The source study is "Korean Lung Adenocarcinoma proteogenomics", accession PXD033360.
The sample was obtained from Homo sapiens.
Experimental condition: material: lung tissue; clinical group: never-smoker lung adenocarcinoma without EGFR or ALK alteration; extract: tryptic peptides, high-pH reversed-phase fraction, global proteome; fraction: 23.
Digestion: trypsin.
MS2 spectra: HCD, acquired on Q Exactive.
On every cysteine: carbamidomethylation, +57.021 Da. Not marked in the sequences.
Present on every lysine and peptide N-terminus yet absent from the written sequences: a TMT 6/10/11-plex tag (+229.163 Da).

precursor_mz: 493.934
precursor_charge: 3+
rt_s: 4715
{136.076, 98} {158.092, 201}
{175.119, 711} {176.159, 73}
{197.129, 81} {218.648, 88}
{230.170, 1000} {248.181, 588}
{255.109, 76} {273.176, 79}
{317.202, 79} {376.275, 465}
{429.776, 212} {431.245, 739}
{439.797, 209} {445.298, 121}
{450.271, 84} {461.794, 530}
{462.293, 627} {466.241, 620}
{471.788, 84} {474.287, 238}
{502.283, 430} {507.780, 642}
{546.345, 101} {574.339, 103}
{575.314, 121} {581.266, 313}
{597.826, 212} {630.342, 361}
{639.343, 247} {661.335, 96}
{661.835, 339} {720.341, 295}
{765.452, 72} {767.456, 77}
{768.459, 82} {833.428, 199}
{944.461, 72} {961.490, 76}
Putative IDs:
1. SNAQIRDYQR (99%)
Modified residues: only the fixed ones; Elemental formula: C59[13C]4H103N20[15N]O20; Intensity explained: 56%; Bond coverage: 7 of 9; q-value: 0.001; Stretches of unproven order: I5-R6, Y8-Q9
Peak annotations: 136.08 = immonium Y | 158.09 = y1-NH3 | 175.12 = y1 | 230.17 = cleaved tag | 317.20 = b1 | 431.25 = b2 | 450.27 = b6²⁺ | 466.24 = y3 | 474.29 = a3 | 502.28 = b3 | 507.78 = b7²⁺ | 581.27 = y4 | 630.34 = b4 | 720.34 = y5-NH3 | 833.43 = y6-NH3 | 961.49 = y7-NH3